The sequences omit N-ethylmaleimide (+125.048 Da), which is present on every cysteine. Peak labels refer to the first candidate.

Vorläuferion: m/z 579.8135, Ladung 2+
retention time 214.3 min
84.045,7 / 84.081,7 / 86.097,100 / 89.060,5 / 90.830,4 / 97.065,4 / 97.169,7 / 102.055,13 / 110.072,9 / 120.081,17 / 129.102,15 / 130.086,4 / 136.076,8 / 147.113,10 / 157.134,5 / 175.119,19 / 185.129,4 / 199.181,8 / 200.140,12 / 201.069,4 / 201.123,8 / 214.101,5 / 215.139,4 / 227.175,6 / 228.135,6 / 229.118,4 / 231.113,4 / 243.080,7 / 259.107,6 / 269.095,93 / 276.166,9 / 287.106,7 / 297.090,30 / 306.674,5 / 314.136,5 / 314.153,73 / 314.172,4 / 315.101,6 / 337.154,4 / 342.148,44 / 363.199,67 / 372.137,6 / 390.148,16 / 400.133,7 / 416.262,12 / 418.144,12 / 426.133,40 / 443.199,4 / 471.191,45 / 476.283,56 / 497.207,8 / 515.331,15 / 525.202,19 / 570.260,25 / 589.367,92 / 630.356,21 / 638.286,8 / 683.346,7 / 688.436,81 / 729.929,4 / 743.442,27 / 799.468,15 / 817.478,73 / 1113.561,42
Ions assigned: immonium E-H2O = 84.045, immonium L/I = 86.097, immonium E = 102.055, y1 = 175.119, internal LI-CO = 199.181, a1 = 201.069, internal IS = 201.123, internal LI = 227.175, internal EV = 229.118, y2 = 276.166, a2 = 314.153, b2 = 342.148, y3 = 363.199, a3 = 443.199, b3 = 471.191, y4 = 476.283, b4 = 570.260, y5 = 589.367, b5 = 683.346, y6 = 688.436, y7-H2O = 799.468, y7 = 817.478
Hits: {"CLEVLISTR": 0.99}
Chemical formula: C50H87N13O16S | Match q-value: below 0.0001 | Neutral mass: 1157.612 Da

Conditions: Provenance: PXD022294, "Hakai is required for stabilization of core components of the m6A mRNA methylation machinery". Origin (species): Drosophila melanogaster. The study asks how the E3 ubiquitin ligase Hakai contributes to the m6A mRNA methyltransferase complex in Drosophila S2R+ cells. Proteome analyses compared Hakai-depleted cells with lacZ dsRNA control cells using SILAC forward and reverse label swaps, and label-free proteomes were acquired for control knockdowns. The sample: strain: S2R+; material: cells; genotype: control knockdown (lacZ dsRNA). Digestion enzyme: trypsin. The spectra come from Q Exactive Plus, and fragmentation was by HCD.